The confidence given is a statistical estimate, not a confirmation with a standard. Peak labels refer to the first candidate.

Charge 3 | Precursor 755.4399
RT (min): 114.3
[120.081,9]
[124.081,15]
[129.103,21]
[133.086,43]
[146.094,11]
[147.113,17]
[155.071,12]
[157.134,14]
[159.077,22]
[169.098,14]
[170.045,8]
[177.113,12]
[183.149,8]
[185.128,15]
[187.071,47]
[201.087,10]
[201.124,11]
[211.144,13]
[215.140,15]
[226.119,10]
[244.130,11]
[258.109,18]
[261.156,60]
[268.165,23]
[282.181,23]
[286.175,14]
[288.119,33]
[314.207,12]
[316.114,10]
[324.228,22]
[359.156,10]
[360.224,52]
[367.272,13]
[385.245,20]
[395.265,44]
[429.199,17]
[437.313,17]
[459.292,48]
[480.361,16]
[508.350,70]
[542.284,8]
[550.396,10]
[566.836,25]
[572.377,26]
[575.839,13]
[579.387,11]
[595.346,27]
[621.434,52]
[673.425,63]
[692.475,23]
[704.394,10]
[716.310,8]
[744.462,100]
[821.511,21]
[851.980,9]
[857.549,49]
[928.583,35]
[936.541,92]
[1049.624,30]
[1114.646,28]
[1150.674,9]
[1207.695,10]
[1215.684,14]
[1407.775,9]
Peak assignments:
y7	744.462
b9	936.541
b5	508.350
y6	673.425
y2	261.156
y3	360.224
b6	621.434
y8	857.549
y4	459.292
int. GE	187.071
b4	395.265
y9	928.583
int. TGE	288.119
b10	1049.624
y11	1114.646
y5	572.377
b3	282.181
b7	692.475
int. LAT-H2O	268.165
int. TG	159.077
int. PLL	324.228
b8	821.511
y1-H2O	129.103
int. ATLV	385.245
int. GEA	258.109
int. PLLI	437.313
y1	147.113
int. IAED	429.199
int. IT	215.140
int. IA	185.128
int. LAT	286.175
y12	1215.684
b2	169.098
int. IA-CO	157.134
int. PL	211.144
a4	367.272
int. TLV	314.207
y2-NH3	244.130
int. PLLII	550.396
int. TGEA	359.156
b12	1207.695
int. AE	201.087
int. AED	316.114
b11	1150.674
b14	1407.775
int. PL-CO	183.149
Suggested sequence: APLLIIAEDITGEALATLVVNK
Conf.: 0.98
Next best: none
Theoretical neutral mass: 2263.3039 Da | Backbone bonds with an ion: 20 of 21 | From protein: RuBisCO large subunit-binding protein subunit alpha, chloroplastic (LOC101266598, A0A3Q7J0I3) | Location: 291-312

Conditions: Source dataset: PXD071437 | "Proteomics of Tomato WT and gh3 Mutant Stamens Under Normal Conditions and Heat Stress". Organism of origin: Solanum lycopersicum. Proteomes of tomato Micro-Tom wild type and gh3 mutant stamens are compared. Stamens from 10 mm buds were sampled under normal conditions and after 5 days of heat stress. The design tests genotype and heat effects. The sample: strain: Micro-Tom; material: stamens from 10 mm floral buds. Proteins were proteolysed with trypsin. Data were collected on Q Exactive.